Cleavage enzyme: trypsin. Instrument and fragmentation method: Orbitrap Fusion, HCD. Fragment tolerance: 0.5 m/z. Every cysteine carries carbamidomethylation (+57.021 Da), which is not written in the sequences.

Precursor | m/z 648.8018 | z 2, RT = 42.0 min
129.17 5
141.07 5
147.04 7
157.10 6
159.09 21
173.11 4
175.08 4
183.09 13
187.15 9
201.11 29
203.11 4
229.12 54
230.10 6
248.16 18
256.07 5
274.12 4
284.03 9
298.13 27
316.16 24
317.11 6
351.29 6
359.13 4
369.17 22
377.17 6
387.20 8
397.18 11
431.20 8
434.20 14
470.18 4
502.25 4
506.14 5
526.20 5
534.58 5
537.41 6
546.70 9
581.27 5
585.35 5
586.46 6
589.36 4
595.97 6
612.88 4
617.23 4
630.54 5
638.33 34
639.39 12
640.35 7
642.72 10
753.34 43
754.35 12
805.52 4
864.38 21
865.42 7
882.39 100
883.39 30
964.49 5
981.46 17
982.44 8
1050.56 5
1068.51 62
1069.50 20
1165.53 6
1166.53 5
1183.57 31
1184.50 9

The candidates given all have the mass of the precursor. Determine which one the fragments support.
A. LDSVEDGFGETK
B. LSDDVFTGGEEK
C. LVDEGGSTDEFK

Candidate A: LDSVEDGFGETK.

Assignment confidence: 99%
Labelled peaks:
y1-H2O	129.17
y1	147.04
a2	201.11
b2	229.12
y2	248.16
b3-H2O	298.13
b3	316.16
y3-H2O	359.13
y3	377.17
a4	387.20
b4-H2O	397.18
y4	434.20
b5-H2O	526.20
y5	581.27
y6	638.33
y6 isotope	639.39
y7	753.34
y7 isotope	754.35
y8-H2O	864.38
y8	882.39
y8 isotope	883.39
y9-NH3	964.49
y9	981.46
y9 isotope	982.44
y10-H2O	1050.56
y10	1068.51
y10 isotope	1069.50
y11-H2O	1165.53
y11	1183.57
y11 isotope	1184.50